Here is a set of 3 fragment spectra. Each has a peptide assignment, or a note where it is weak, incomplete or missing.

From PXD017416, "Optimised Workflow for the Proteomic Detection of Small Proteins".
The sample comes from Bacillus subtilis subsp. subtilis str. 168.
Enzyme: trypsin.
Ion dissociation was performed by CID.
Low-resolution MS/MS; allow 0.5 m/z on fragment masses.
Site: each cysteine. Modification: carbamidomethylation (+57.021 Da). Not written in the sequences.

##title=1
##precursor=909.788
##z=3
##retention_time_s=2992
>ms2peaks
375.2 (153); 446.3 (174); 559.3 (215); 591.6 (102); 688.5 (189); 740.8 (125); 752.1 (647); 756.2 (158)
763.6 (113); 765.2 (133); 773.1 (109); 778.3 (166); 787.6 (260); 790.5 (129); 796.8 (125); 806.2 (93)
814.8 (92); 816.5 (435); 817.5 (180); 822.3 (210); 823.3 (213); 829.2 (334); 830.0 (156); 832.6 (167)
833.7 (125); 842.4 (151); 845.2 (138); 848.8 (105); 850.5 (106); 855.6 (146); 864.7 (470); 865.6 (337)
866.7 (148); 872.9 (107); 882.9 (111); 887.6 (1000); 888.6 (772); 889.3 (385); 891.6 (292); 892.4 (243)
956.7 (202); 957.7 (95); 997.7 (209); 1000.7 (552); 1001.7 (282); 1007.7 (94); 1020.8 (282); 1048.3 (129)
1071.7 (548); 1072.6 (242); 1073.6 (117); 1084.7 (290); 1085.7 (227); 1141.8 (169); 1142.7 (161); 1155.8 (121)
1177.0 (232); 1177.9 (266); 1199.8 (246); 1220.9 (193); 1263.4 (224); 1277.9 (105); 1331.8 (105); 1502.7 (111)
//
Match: MVM(ox)KKESFSPSEMQAIAQELASLR
Confidence: possible
Runners-up: M(ox)VMKKESFSPSEMQAIAQELASLR (possible)
Too few site-determining ions to place the modification firmly.
Peak labels, assuming the first: y3 = 375.2, y4 = 446.3, y5 = 559.3, b10++ = 591.6, y6 = 688.5, b13++ or y14-H2O++ = 765.2, y7 = 816.5, y7 isotope = 817.5, b14++ = 829.2, b7 = 850.5, b15-H2O++ = 855.6, b15++ = 864.7, y8 = 887.6, b17++ = 956.7, y9 = 1000.7, y9 isotope = 1001.7, b18++ = 1020.8, y10 = 1071.7, y10 isotope = 1072.6, b20++ = 1141.8, b21++ = 1177.0, y11 = 1199.8, b22++ = 1220.9

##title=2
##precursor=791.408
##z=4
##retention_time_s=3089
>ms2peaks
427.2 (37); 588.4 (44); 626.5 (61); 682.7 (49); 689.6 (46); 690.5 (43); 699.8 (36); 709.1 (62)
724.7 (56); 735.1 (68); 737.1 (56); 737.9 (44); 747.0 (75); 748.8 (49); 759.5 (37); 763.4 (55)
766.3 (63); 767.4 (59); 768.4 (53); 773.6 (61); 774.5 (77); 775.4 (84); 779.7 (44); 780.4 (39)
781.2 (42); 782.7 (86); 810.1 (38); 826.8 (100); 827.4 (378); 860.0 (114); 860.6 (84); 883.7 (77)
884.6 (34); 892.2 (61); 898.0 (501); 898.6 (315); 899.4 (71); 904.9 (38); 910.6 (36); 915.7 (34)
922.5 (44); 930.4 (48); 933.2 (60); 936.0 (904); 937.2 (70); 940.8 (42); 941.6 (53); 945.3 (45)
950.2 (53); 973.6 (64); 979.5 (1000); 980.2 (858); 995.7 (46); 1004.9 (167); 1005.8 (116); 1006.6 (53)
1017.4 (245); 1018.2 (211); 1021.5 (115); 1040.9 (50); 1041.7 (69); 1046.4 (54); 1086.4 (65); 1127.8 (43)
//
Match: LNMLNVGVIKAEDFSDEKIEDLTYLHR
Confidence: confident
Peak labels: y4 = 588.4, y21+++ = 826.8, y22+++ = 860.0, y23+++ = 898.0, y25+++ = 979.5, y26+++ = 1017.4, y8 = 1046.4

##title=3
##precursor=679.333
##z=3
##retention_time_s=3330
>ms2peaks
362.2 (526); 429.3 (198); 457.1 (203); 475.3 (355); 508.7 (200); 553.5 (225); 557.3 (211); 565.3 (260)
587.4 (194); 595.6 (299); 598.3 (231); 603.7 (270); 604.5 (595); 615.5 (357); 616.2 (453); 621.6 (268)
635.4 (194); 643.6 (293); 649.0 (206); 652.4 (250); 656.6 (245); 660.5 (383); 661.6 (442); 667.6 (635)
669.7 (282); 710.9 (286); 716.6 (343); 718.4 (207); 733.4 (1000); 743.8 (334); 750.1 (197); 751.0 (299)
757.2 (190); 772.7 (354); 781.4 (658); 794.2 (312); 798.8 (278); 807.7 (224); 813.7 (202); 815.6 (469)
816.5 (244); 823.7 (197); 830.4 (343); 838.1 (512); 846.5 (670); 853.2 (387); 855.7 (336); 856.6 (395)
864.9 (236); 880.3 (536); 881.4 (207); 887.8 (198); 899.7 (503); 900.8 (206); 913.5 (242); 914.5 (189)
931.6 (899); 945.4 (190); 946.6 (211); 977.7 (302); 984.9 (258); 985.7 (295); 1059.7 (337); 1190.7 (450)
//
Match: SSPNTETLTQMIEEISQK
Confidence: confident
Peak labels: y3 = 362.2, y4 = 475.3, y9++ = 553.5, b6-H2O = 598.3, y5 = 604.5, b6 = 616.2, b12-H2O++ = 643.6, b12++ = 652.4, y11++ = 660.5, y12++ = 710.9, y6 = 733.4, b14++ = 781.4, b8 = 830.4, b15++ = 838.1, y7 = 846.5, y16++ or b9 = 931.6, b17++ = 945.4, y8 = 977.7, b10 = 1059.7, b11 = 1190.7